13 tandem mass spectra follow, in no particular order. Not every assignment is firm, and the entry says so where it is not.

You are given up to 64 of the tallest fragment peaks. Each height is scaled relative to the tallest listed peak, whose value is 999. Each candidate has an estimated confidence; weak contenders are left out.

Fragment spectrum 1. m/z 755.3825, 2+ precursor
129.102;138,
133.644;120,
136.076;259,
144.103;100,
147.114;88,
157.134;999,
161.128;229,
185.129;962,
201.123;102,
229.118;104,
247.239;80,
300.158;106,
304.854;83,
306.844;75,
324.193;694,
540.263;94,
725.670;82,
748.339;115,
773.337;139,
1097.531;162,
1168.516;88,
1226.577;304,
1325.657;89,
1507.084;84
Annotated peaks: no ion series assigned
First choice: no peptide assigned

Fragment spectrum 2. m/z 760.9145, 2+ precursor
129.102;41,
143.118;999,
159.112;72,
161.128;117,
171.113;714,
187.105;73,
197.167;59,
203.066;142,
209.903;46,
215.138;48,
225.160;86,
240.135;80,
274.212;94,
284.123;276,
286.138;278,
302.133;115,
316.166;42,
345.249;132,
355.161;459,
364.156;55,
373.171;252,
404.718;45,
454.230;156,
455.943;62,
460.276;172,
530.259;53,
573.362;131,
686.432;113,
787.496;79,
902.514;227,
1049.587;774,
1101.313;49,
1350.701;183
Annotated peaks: no ion series assigned
First choice: no peptide assigned

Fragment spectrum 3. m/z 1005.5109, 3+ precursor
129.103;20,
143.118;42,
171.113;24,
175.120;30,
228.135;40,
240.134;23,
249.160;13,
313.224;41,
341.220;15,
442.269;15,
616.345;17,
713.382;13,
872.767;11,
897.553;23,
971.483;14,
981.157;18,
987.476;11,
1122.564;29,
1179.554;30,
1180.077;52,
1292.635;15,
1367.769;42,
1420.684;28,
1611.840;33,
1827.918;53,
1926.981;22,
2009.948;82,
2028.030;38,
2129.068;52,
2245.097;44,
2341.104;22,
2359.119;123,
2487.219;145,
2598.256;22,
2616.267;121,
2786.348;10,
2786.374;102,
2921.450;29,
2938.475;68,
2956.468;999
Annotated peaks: no ion series assigned
First choice: no peptide assigned

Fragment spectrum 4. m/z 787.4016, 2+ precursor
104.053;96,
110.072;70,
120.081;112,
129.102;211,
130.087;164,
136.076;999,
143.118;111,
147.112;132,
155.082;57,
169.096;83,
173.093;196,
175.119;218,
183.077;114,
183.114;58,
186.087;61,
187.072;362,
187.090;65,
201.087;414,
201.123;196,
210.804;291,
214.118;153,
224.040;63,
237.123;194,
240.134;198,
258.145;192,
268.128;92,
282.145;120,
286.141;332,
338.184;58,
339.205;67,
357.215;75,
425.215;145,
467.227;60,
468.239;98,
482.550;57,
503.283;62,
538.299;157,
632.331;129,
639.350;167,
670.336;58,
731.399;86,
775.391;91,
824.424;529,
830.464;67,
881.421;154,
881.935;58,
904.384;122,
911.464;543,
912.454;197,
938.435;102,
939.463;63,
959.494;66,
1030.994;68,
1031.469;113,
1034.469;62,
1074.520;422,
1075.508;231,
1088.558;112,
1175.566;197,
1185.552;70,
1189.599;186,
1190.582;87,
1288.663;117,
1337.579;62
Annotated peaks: 129.10 y1-H2O; 130.09 y1-NH3; 147.11 y1; 187.07 b2; 258.15 a3; 268.13 b3-H2O; 286.14 b3; 357.22 int(GVVT); 468.24 b5-H2O; 503.28 y4; 632.33 y5; 731.40 y6; 830.46 y7; 959.49 y8; 1088.56 y9; 1185.55 b11; 1189.60 y10; 1288.66 y11
First choice: EGVVTEEVVQ[+0.9840]NIEK
How sure: strong
Competing matches: EGVVTEEVVQN[+0.9840]IEK (very weak)
The peaks do not settle the modification site.
Modified residues: deamidation on Q10
From protein: 2-oxoglutarate dehydrogenase E1 component (odhA, P23129)
Residues: 499-512
Species: Bacillus subtilis
Residues whose order the peaks leave open: E1-G2, I12-E13

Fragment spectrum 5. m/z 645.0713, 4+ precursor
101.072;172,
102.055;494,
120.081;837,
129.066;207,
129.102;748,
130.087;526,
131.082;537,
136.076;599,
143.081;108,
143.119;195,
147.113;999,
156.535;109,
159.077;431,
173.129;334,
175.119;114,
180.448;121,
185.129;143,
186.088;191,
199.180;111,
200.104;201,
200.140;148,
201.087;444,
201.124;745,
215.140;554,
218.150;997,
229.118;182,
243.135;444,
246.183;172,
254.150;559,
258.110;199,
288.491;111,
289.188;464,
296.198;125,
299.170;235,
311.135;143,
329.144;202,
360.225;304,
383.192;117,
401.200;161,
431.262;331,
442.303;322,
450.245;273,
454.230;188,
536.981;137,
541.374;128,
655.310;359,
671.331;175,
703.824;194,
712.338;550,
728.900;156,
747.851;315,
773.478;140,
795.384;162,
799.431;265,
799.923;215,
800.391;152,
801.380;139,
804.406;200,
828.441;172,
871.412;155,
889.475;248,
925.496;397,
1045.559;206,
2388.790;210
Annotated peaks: 101.07 int(AG-CO); 102.06 immonium E; 129.07 int(AG); 129.10 y1-H2O; 130.09 y1-NH3; 131.08 a2; 143.08 int(AA); 147.11 y1; 159.08 b2; 185.13 int(LA); 186.09 int(AN); 200.10 int(AAG); 200.14 y2-H2O; 201.09 int(EA); 201.12 y2-NH3; 215.14 int(LE-CO); 218.15 y2; 243.14 int(LE); 254.15 b3-H2O; 258.11 int(GAE); 289.19 y3; 299.17 int(LAN); 329.14 int(EAAG); 360.23 y4; 383.19 b4-H2O; 401.20 b4; 431.26 y5; 450.25 y9^2+; 454.23 b5-H2O; 655.31 y13^2+; 671.33 b8; 703.82 y14-NH3^2+; 712.34 y14^2+; 747.85 y15^2+; 795.38 y16-H2O^2+; 800.39 b9; 804.41 y16^2+; 871.41 b10
First choice: ASLEAAGAEAVLANLEGSPEEIAAAAK with an aluminium ion in place of three protons (+23.958 Da) (unlocalised)
How sure: strong
From protein: Uncharacterized sugar epimerase YhfK (yhfK, O07609)
Residues: 39-65
Species: Bacillus subtilis

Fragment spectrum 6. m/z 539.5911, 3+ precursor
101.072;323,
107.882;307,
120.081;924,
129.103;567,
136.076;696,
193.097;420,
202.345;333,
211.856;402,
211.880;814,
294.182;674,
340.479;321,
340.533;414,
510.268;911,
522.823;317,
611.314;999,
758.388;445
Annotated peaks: 101.07 a1; 120.08 immonium F; 129.10 y1-H2O; 136.08 immonium Y; 294.18 y2
First choice: QAAYDNETEWLFK with an M+2 precursor
How sure: weak

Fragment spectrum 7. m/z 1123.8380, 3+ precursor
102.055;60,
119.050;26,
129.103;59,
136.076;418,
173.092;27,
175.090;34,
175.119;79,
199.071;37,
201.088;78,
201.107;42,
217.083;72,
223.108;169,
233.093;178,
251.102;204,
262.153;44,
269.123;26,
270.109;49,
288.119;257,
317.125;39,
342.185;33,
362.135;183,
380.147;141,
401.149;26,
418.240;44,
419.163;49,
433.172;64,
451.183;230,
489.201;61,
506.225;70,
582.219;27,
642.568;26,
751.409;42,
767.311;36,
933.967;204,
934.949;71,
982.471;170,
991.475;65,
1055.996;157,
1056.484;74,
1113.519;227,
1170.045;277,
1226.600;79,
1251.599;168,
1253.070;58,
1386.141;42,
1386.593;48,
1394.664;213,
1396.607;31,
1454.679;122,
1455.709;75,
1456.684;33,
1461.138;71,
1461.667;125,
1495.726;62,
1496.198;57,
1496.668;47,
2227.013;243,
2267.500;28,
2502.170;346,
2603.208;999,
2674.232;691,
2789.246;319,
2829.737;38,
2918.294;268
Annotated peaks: 102.06 immonium E; 136.08 immonium Y; 173.09 int(AT); 175.12 y1; 199.07 int(SE-H2O); 201.09 int(EA); 201.11 y4-NH3^2+; 217.08 int(SE); 223.11 a2; 233.09 b2-H2O; 251.10 b2; 262.15 y2; 270.11 int(SEA-H2O); 288.12 int(SEA); 317.13 int(AMN); 342.19 int(PML); 362.14 b3-H2O; 380.15 b3; 418.24 y4; 419.16 int(SEAM); 433.17 b4-H2O; 451.18 b4; 582.22 b5; 751.41 y7; 767.31 b7; 933.97 y17^2+; 982.47 y9; 991.48 y18^2+; 1056.00 y19^2+; 1113.52 y10; 1170.05 y21^2+; 1226.60 y11; 1251.60 y22^2+; 1386.14 y25-NH3^2+; 1394.66 y25^2+; 1454.68 y13; 2502.17 y22; 2603.21 y23; 2674.23 y24
First choice: YSEAMNATYLDEN[+0.9840]GRAQPMLMGC[+71.0371]YGIGVSR
How sure: strong
From protein: Proline--tRNA ligase (proS, O31755)
Residues: 418-447
Species: Bacillus subtilis

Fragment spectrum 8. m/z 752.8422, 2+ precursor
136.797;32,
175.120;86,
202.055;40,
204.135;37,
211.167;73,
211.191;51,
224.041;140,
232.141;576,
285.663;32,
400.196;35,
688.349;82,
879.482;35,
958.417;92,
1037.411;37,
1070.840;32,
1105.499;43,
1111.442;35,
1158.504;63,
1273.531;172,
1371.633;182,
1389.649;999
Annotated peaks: 175.12 y1; 232.14 y2; 400.20 b3; 958.42 y9; 1105.50 y10; 1158.50 b10; 1273.53 b11; 1371.63 y12-H2O; 1389.65 y12
First choice: DQRFPNAE[+14.0157]EGDGR
How sure: weak
Competing matches: DQRFPNAEE[+14.0157]GDGR (weak); DQRFPNAEEGD[+14.0157]GR (very weak)
The peaks do not settle the modification site.
From protein: Trehalose-6-phosphate hydrolase (treA, P39795)
Residues: 211-223
Species: Bacillus subtilis

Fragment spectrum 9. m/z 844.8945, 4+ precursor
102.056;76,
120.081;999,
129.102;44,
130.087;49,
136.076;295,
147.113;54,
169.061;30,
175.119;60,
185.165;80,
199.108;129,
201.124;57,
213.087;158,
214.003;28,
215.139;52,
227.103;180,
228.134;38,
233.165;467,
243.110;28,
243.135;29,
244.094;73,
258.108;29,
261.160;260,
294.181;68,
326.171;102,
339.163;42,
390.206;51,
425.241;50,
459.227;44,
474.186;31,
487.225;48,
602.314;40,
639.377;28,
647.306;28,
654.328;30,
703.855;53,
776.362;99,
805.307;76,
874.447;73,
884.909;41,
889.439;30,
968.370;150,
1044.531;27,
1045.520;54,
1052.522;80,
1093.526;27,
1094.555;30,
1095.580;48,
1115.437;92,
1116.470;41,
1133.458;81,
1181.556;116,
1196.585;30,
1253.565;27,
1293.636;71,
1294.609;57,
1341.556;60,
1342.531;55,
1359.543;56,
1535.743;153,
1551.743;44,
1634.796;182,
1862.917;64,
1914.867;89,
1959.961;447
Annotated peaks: 102.06 immonium E; 120.08 immonium F; 129.10 y1-H2O; 130.09 y1-NH3; 136.08 immonium Y; 147.11 y1; 294.18 y2; 390.21 int(FLE); 474.19 int(SEQE); 487.23 b9-H2O^2+; 776.36 y6; 889.44 y7; 1052.52 y8; 1181.56 y9; 1294.61 y10; 1551.74 y12; 1914.87 y15
First choice: ASNQEN[+0.9840]AKFLENLFSEQEIEYLSHEEFK with an M+2 precursor
How sure: very weak
Competing matches: ASNQENAKFLEN[+0.9840]LFSEQEIEYLSHEEFK with an M+2 precursor (very weak); ASN[+0.9840]QENAKFLENLFSEQEIEYLSHEEFK with an M+2 precursor (very weak); ASNQENAKFLENLFSEQEIEYLSHEEFK with an M+3 precursor (very weak)
The extra dalton could be deamidation or an isotope peak.

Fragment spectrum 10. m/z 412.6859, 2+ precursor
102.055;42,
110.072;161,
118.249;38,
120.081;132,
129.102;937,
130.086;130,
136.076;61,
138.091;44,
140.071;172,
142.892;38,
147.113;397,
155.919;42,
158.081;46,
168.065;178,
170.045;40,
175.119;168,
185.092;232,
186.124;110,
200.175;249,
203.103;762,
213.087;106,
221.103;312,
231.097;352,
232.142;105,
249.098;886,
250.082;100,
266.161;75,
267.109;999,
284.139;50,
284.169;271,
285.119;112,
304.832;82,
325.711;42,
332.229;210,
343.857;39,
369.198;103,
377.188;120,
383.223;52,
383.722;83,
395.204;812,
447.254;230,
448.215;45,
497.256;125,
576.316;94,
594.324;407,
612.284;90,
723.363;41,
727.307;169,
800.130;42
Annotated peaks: 110.07 immonium H; 175.12 y1; 185.09 a2; 213.09 b2; 232.14 y2; 369.20 y3; 497.26 y4; 612.28 y5; 727.31 y6
First choice: PDDQHGR
How sure: strong
Modified residues: none
From protein: 5-dehydro-2-deoxygluconokinase (iolC, P42414)
Residues: 67-73
Species: Bacillus subtilis
Specificity: one end was not made by the enzyme
Residues whose order the peaks leave open: none

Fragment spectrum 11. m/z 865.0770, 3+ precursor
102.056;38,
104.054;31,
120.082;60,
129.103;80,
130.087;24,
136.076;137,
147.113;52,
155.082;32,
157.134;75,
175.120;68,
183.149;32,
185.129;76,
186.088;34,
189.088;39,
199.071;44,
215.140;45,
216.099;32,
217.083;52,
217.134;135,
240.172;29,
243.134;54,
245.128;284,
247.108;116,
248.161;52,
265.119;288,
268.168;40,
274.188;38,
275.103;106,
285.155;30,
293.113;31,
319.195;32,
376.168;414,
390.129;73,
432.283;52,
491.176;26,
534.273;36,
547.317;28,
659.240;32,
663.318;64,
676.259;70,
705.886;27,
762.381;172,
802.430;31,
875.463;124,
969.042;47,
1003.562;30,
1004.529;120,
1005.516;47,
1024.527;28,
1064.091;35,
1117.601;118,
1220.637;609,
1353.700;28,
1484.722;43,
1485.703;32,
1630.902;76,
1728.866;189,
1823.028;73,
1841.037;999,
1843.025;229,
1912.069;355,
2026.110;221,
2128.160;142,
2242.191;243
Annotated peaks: 102.06 immonium E; 104.05 immonium M; 175.12 y1; 274.19 y2; 534.27 y4; 663.32 y5; 762.38 y6; 875.46 y7; 1117.60 y9
First choice: LNKC[+71.0371]DMVDDEELLELVEMEVR
How sure: strong
From protein: Elongation factor Tu (tuf, P33166)
Residues: 136-156
Species: Bacillus subtilis

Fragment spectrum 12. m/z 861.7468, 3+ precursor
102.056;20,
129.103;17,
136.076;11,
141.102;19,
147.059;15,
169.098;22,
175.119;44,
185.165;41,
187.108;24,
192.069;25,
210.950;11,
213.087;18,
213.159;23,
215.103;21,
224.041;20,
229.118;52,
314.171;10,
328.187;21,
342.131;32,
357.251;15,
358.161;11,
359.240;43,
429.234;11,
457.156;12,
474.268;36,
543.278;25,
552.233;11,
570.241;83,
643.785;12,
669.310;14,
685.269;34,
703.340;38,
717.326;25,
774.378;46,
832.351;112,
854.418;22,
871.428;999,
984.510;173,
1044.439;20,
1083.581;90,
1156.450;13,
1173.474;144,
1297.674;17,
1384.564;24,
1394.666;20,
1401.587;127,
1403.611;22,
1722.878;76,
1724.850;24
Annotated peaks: 102.06 immonium E; 141.10 int(PA-CO); 169.10 int(PA); 175.12 y1; 185.17 a2; 187.11 int(VD-CO); 213.09 int(DP); 213.16 b2; 215.10 int(VD); 229.12 int(ID); 314.17 int(DVV); 328.19 b3; 342.13 int(PDE); 358.16 int(DEI); 359.24 y3; 429.23 b4; 457.16 int(DPDE); 474.27 y4; 543.28 b5; 570.24 int(PDEID); 669.31 int(PDEIDV); 703.34 y6; 717.33 b6; 774.38 y7; 832.35 b7; 871.43 y8; 984.51 y9; 1044.44 b9; 1083.58 y10; 1156.45 b10-NH3; 1173.47 b10; 1297.67 y12; 1384.56 b12-NH3; 1401.59 b12
First choice: IVDTNC[+71.0371]DPDEIDVVIPANDDAIR
How sure: strong
From protein: Small ribosomal subunit protein uS2 (rpsB, P21464)
Residues: 186-208
Species: Bacillus subtilis

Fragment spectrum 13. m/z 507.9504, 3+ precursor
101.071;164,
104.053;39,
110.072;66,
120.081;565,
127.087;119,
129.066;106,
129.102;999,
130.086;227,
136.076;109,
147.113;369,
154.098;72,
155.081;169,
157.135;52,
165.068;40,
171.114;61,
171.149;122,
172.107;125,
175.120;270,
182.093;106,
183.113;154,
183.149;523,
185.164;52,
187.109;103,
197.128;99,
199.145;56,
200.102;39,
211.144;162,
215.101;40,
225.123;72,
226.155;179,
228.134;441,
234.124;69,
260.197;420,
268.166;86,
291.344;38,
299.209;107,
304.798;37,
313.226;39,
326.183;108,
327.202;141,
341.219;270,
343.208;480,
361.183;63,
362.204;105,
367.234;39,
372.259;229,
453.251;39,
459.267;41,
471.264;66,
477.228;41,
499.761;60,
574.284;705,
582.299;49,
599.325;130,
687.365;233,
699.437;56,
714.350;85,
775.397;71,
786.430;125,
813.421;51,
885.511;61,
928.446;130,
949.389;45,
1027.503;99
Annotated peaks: 101.07 immonium Q; 172.11 y3^2+; 175.12 y1; 183.15 a2; 211.14 b2; 268.17 b3; 326.18 y3-NH3; 343.21 y3; 367.23 b4; 453.25 b9-H2O^2+; 471.26 y4; 582.30 y5-NH3; 599.33 y5; 714.35 y6; 813.42 y7; 928.45 y8; 1027.50 y9
First choice: PLGVKVDVDQQPAR
How sure: very strong
Modified residues: none
From protein: Pyruvate carboxylase (pyc, Q9KWU4)
Residues: 497-510
Species: Bacillus subtilis
Residues whose order the peaks leave open: P1-L2, P12-A13

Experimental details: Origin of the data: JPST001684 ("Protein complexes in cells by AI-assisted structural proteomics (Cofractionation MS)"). The biological source of the sample is Bacillus subtilis subsp. subtilis str. 168. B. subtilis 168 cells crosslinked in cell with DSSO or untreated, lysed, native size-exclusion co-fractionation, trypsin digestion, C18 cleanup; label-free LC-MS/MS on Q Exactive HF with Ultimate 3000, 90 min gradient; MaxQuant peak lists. Protein digestion was performed with trypsin.